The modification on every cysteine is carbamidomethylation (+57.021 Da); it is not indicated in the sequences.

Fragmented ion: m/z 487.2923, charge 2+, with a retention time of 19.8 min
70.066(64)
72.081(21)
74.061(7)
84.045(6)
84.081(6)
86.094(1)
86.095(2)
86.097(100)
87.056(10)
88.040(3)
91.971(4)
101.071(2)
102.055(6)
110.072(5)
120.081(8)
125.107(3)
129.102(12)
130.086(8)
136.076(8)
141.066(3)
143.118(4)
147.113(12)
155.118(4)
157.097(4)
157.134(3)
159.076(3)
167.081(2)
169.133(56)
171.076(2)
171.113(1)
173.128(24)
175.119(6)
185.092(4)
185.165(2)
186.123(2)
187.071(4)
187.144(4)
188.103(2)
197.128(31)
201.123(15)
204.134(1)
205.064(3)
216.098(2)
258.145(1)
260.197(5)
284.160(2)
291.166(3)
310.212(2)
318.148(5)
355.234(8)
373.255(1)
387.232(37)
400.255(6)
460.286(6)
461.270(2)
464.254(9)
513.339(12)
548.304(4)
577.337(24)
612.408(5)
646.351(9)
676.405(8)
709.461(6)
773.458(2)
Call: LSPVLGM[Oxidation]IK
Posterior probability: 99%
PTMs: oxidation on M7
Elemental formula: C44H80N10O12S
Mass error: +2.3 ppm
Intensity explained: 79%
Bond coverage: 6 of 8
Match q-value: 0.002
Neutral mass: 972.570 Da
Stretches of unproven order: L1-S2, G6-M7
Fragment assignments: imm(L/I) = 86.097, imm(P) = 70.066, int(PV-CO) = 169.133, y7++ = 387.232, int(PV) = 197.128, a2 = 173.128, y5 = 577.337, imm(V) = 72.081, b2 = 201.123, y5-CH4SO = 513.339, y1 = 147.113, y1-H2O = 129.102, y4 = 464.254, y6 = 676.405, y7-CH4SO++ = 355.234, y1-NH3 = 130.086, y7-CH4SO = 709.461, imm(K-NH3) = 84.081, y4-CH4SO = 400.255, int(LGM[Oxidation]) = 318.148, y6-CH4SO = 612.408, y2 = 260.197, int(SP-CO) = 157.097, int(SP) = 185.092, int(LG-CO) = 143.118, int(GM[Oxidation]) = 205.064, int(SPV) = 284.160, y7 = 773.458, int(SP-H2O) = 167.081, int(PVL) = 310.212, int(LG) = 171.113

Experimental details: Digestion of the proteins employed trypsin. Instrument: Q Exactive; fragmentation: HCD.